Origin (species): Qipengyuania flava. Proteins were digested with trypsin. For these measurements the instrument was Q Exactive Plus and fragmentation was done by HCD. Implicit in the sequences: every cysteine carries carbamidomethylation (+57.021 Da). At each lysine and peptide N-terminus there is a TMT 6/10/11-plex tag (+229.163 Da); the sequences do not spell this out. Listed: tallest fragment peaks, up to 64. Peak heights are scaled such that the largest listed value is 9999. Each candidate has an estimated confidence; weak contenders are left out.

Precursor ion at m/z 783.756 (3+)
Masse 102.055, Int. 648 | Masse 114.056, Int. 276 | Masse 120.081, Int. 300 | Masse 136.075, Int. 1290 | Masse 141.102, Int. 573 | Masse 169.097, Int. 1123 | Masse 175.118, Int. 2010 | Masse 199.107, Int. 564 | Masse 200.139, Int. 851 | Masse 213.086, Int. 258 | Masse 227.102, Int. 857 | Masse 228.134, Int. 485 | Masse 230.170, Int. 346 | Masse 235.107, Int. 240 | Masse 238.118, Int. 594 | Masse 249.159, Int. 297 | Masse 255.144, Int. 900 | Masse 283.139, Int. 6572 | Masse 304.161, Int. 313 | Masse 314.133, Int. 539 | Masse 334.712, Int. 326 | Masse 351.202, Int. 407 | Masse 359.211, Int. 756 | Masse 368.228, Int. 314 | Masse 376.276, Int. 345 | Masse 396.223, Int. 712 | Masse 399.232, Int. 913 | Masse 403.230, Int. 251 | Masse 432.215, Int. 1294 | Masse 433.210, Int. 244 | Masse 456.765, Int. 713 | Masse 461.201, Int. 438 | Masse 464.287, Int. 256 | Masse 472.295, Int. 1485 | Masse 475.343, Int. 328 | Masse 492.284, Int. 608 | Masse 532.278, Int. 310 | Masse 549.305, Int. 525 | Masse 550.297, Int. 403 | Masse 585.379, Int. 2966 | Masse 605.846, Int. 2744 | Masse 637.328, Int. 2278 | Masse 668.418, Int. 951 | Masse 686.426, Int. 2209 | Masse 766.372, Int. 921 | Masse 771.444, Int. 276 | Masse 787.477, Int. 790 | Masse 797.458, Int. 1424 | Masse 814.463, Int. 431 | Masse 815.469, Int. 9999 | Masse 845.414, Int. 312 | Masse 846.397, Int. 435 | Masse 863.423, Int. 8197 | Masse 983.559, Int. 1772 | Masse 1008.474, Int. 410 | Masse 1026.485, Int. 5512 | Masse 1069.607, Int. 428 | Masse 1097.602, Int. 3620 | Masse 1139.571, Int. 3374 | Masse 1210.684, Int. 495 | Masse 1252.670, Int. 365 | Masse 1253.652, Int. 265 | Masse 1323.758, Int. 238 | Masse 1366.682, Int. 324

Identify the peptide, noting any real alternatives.
1. ELITEPANILYPESFVER (prob. 99%)

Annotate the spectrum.
- 102.055: immonium E
- 120.081: immonium F
- 136.075: immonium Y
- 141.102: int. PA-CO
- 169.097: int. PA
- 175.118: y1
- 199.107: int. EP-CO
- 200.139: int. NI-CO
- 227.102: int. EP
- 228.134: int. NI
- 230.170: cleaved tag
- 235.107: int. SF
- 283.139: int. PAN
- 304.161: y2
- 314.133: int. PES
- 359.211: b1
- 396.223: int. PANI
- 403.230: y3
- 432.215: y7 2+
- 461.201: int. PESF
- 472.295: b2
- 550.297: y4
- 585.379: b3
- 637.328: y5
- 668.418: b4-H2O
- 686.426: b4
- 766.372: y6
- 787.477: a5
- 797.458: b5-H2O
- 815.469: b5
- 845.414: y7-H2O
- 846.397: y7-NH3
- 863.423: y7
- 983.559: b7
- 1008.474: y8-H2O
- 1026.485: y8
- 1069.607: a8
- 1097.602: b8
- 1139.571: y9
- 1210.684: b9
- 1323.758: b10

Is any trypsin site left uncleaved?
None.

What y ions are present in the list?
y1, y2, y3, y4, y5, y6, y7, y8 and y9.

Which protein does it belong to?
Probable cytosol aminopeptidase (pepA, A0A5P6NDS8), residues 173 to 190.

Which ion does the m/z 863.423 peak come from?
Ion y7 is the peak at m/z 863.423: the last 7 residues (PESFVER), charge 1+.